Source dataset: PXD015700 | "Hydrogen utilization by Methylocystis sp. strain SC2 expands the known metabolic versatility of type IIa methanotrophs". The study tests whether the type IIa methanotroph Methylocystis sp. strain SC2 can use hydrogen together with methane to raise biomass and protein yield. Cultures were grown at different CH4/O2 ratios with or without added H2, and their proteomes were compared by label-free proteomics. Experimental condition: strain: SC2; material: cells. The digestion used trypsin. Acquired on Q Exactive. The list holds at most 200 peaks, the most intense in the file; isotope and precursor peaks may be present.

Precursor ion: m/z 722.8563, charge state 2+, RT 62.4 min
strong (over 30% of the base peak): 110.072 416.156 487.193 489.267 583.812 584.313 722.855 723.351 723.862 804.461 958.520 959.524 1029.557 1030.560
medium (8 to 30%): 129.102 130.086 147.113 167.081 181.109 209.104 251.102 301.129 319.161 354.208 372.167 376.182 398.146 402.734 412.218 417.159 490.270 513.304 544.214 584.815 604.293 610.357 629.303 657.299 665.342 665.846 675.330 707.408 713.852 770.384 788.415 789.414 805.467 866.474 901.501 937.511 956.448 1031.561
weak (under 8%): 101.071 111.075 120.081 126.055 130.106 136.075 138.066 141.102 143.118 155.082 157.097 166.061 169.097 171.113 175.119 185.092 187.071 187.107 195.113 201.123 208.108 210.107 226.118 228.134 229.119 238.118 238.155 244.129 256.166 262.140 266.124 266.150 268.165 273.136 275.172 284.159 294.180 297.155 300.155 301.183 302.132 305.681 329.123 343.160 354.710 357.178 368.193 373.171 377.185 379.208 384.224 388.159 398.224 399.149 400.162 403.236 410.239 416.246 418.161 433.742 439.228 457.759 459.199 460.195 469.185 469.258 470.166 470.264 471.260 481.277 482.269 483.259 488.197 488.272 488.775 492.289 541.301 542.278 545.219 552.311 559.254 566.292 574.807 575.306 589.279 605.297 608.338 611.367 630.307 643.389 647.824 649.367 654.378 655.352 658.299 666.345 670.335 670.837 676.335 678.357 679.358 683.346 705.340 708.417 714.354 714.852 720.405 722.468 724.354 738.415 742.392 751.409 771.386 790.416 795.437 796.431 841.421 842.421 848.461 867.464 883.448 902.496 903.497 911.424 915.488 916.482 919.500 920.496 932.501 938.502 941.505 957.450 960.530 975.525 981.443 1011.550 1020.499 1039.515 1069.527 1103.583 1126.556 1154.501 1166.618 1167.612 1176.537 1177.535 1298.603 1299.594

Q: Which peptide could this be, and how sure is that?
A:
#1 DYHAGLIADLGGDK | 99%

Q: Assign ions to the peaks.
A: y1+ 147.113; y2+ 262.140; y3+ 319.161; y4+ 376.182; y5+ 489.267; y6+ 604.293; y7+ 675.330; y8+ 788.415; y9+ 901.501; y10+ 958.520; y11+ 1029.557; y12+ 1166.618; y12++ 583.812; y13++ 665.342; b3+ 416.156; b4+ 487.193; b5+ 544.214; b6+ 657.299; b7+ 770.384; b8+ 841.421; b9+ 956.448; b10+ 1069.527; b11+ 1126.556; b13+ 1298.603; y1-H2O+ 129.102; y1-NH3+ 130.086; y2-H2O+ 244.129; y5-H2O+ 471.260; y11-H2O+ 1011.550; y12-H2O++ 574.807; b3-H2O+ 398.146; b4-H2O+ 469.185; a2+ 251.102; a3+ 388.159; a4+ 459.199; a6+ 629.303; a7+ 742.392; precursor-H2O++ 713.852; precursor++ 722.855; internal GL-CO 143.118; internal GL 171.113; internal HA-CO 181.109; internal AD 187.071; internal DL-CO 201.123; internal HA 209.104; internal LGG 228.134; internal DL 229.119; internal HAG 266.124; internal YH-CO 273.136; internal IAD 300.155; internal YH 301.129; internal DLGG 343.160; internal ADLG 357.178; internal YHA 372.167; internal HAGL 379.208; imm H 110.072; imm Y 136.075; imm H M+1 111.075; y1-H2O+ M+1 130.106; internal HA M+1 210.107; internal YH M+1 302.132; internal YHA M+1 373.171; y4+ M+1 377.185; b3-H2O+ M+1 399.149; b3+ M+1 417.159; b3+ M+2 418.161; b4+ M+1 488.197; y5+ M+1 490.270; b5+ M+1 545.219; y12-H2O++ M+1 575.306; y12++ M+1 584.313; y12++ M+2 584.815; y6+ M+1 605.297; a6+ M+1 630.307; b6+ M+1 658.299; y13++ M+1 665.846; y13++ M+2 666.345; y7+ M+1 676.335; precursor-H2O++ M+1 714.354; precursor-H2O++ M+2 714.852; precursor++ M+1 723.351; b7+ M+1 771.386; y8+ M+1 789.414; y8+ M+2 790.416; b8+ M+1 842.421; b9+ M+1 957.450; y10+ M+1 959.524; y10+ M+2 960.530; y11+ M+1 1030.560; y11+ M+2 1031.561; y12+ M+1 1167.612